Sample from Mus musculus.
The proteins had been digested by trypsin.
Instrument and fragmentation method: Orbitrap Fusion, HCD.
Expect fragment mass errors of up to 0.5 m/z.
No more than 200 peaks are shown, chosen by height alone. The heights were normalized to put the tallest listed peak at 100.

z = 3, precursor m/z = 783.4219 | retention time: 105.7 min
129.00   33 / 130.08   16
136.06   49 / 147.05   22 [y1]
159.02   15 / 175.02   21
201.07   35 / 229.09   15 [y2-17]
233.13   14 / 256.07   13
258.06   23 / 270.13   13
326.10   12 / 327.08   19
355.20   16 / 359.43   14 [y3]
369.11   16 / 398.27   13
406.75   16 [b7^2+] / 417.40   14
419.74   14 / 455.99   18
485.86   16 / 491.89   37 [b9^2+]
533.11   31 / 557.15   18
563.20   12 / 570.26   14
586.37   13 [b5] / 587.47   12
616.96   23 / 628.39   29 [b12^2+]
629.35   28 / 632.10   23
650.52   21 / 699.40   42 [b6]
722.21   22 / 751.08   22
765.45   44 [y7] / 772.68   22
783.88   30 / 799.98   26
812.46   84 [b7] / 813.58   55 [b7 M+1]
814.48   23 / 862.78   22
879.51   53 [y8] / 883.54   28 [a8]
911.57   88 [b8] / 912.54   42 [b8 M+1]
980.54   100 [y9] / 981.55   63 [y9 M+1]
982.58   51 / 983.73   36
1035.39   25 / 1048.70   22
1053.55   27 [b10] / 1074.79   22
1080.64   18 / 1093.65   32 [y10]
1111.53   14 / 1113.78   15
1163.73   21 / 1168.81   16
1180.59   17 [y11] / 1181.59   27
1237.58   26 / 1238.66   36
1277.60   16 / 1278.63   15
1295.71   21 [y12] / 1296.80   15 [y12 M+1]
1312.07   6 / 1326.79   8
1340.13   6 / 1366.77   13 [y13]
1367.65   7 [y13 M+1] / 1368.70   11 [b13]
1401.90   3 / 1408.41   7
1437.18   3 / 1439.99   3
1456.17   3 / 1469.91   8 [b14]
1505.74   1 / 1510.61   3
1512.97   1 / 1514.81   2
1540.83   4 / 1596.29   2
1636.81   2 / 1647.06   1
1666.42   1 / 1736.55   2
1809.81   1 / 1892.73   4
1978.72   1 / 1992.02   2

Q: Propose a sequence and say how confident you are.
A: NLRSDLLVAADSITNTMSSLVK
Probability: 99%
Next best: none